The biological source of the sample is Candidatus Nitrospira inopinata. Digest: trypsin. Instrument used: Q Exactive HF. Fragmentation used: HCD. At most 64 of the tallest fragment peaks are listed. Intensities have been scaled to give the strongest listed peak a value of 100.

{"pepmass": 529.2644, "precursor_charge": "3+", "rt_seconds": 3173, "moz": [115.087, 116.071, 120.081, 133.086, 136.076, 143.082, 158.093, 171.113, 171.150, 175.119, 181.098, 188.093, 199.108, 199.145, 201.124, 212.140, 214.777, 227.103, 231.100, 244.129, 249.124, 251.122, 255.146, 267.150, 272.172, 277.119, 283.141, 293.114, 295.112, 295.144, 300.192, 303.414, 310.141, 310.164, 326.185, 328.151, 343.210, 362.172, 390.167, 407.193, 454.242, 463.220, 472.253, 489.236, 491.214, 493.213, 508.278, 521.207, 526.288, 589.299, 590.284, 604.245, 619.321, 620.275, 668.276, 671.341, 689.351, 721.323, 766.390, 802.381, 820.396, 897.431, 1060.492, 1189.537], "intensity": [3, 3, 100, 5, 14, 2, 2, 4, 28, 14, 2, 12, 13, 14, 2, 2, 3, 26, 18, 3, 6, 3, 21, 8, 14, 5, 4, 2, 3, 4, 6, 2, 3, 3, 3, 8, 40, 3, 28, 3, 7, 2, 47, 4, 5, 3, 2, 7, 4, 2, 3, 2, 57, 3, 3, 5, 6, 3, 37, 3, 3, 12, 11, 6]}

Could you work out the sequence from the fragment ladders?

With a charge of 3+, the precursor at m/z 529.2644 amounts to 1584.771 Da as a neutral molecule.

y ladder, read from the C-terminal end, beginning with water plus a proton (19.018):
y1 175.119: +156.101 = R
y2 272.172: +97.053 = P
y3 343.210: +71.038 = A
y4 472.253: +129.043 = E
y5 619.321: +147.068 = F
y6 766.390: +147.069 = F
y7 897.431: +131.041 = M
y8 1060.492: +163.061 = Y
y9 1189.537: +129.045 = E
From the last y ion to the whole peptide (MH+): 396.24 = residues left unassigned

b series, read from the N-terminus, starting from a proton (1.007):
b2 199.145: +198.138 = a mass that would fit V + V
b3 300.192: +101.047 = T
b5 526.288: +226.096 = perhaps E + P (order unknown)
b6 689.351: +163.063 = Y
b7 820.396: +131.045 = M

The complement of y 1189.537 lies 97.06 from b 300.192: P

Result: <198.138>TPEYMFFEAPR, incomplete where a mass is shown.

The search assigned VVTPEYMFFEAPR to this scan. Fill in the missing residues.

VV weighs 198.137, for the gap of 198.138.
The peptide's calculated mass is 1584.765 Da.

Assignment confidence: confident
Peak identities:
175.119: y1+
272.172: y2+
343.210: y3+
472.253: y4+
619.321: y5+
310.164: y5++
766.390: y6+
897.431: y7+
1060.492: y8+
1189.537: y9+
463.220: y11+++
199.145: b2+
300.192: b3+
526.288: b5+
689.351: b6+
820.396: b7+
158.093: y1-NH3+
255.146: y2-NH3+
326.185: y3-NH3+
454.242: y4-H2O+
508.278: b5-H2O+
671.341: b6-H2O+
802.381: b7-H2O+
171.150: a2+
171.113: internal-TP-CO
181.098: internal-TP-H2O
199.108: internal-TP
201.124: internal-VT
227.103: internal-PE
249.124: internal-FE-CO
267.150: internal-FF-CO
277.119: internal-FE
293.114: internal-EY
295.112: internal-YM
295.144: internal-FF
310.141: internal-TPE-H2O
328.151: internal-TPE
390.167: internal-PEY
491.214: internal-TPEY
521.207: internal-PEYM
668.276: internal-PEYMF
120.081: Imm-F
136.076: Imm-Y